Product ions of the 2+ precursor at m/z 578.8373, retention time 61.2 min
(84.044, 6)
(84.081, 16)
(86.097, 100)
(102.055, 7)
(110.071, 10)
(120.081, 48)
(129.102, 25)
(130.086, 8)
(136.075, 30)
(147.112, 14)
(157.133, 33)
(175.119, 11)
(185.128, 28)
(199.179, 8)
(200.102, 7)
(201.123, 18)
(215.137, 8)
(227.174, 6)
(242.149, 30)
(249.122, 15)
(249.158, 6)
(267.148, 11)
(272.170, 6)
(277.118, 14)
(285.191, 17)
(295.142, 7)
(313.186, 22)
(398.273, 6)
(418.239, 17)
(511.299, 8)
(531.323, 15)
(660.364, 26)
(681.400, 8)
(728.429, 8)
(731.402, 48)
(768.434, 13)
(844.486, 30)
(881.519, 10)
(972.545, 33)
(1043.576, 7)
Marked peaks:
175.12 → y1 +R
418.24 → y4 +GVS
531.32 → y5 +L
660.36 → y6 +E
731.40 → y7 +A
844.49 → y8 +L
972.55 → y10 +GA
1043.58 → y11 +A
185.13 → b2 +LA
242.15 → b3 +G
313.19 → b4 +A
157.13 → a2
285.19 → a4
200.10 → int. AGA
84.04 → E-H2O immonium
86.10 → L/I immonium
102.06 → E immonium
Best match: LAGALAELGVSR
Conf.: 99%
Modified residues: none | Elemental formula: C50H89N15O16 | Monoisotopic mass: 1155.6612 Da | Mass error: -1.0 ppm | Bond coverage: 9 of 11 | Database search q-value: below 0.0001 | From protein: Acyl-CoA synthetase short-chain family member 3, mitochondrial (100116884, A0A7M7G3G8) | Species: Nasonia vitripennis | Observed mass: 1155.660 Da | Order not fixed by the main ion series: G9-S11
Probably mixed in: FELSGIAPAPR [z=2] - y2 272.17, b2 277.12, y5 511.30, y7 681.40, y8 768.43, y9 881.52

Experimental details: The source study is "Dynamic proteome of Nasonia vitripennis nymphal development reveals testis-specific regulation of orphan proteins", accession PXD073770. The sample derives from Nasonia vitripennis. enzyme=trypsin. Recorded on Q Exactive HF.